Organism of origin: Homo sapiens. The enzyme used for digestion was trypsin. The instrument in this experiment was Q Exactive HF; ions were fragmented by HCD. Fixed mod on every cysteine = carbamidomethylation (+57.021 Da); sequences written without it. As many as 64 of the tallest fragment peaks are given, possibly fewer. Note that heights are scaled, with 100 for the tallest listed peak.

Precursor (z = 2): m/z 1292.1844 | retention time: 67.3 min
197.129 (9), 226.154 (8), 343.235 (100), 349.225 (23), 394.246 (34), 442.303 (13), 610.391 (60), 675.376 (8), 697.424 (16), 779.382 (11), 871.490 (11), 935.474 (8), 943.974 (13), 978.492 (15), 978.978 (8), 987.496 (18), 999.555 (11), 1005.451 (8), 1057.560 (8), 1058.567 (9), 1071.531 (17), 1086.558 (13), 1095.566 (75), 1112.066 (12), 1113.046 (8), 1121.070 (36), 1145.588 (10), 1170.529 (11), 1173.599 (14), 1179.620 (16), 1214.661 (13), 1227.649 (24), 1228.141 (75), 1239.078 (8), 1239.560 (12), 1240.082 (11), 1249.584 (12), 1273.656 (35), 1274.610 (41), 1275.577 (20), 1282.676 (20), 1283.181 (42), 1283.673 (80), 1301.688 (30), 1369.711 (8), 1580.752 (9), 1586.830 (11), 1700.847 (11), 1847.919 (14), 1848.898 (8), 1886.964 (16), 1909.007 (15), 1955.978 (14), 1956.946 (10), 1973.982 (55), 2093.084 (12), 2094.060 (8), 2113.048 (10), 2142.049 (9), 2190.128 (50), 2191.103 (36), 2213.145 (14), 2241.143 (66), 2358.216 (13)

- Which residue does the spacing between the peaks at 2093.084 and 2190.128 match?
  The distance between the peaks is 97.044, which fits the residue mass of proline (P), 97.053.

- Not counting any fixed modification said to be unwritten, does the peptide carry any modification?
  None.

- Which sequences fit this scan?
  KPPAPPSPVQSQSPSTNWSPAVPVK
Estimated confidence: 99%

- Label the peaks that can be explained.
  y3+ 343.235
y4+ 442.303
y6+ 610.391
y7+ 697.424
y12+ 1282.676
y13+ 1369.711
y18+ 1909.007
y20+ 2093.084
y21+ 2190.128
y21++ 1095.566
y23+ 2358.216
y23++ 1179.620
y24++ 1228.141
b2+ 226.154
b4+ 394.246
b7+ 675.376
b9+ 871.490
b10+ 999.555
b12+ 1214.661
b13+ 1301.688
b16+ 1586.830
b17+ 1700.847
b18+ 1886.964
b18++ 943.974
b19+ 1973.982
b19++ 987.496
b21+ 2142.049
b21++ 1071.531
b22+ 2241.143
b22++ 1121.070
y21-H2O++ 1086.558
b18-NH3++ 935.474
b19-H2O+ 1955.978
b19-NH3+ 1956.946
b19-H2O++ 978.492
b19-NH3++ 978.978
b22-H2O++ 1112.066
a22+ 2213.145
p-H2O++ 1283.181
p-NH3++ 1283.673
int(PV) 197.129

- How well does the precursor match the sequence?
  Computed m/z 1292.1819, giving +1.9 ppm error.

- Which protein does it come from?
  Serine/arginine repetitive matrix protein 1 (SRRM1, Q8IYB3), residues 763 to 787.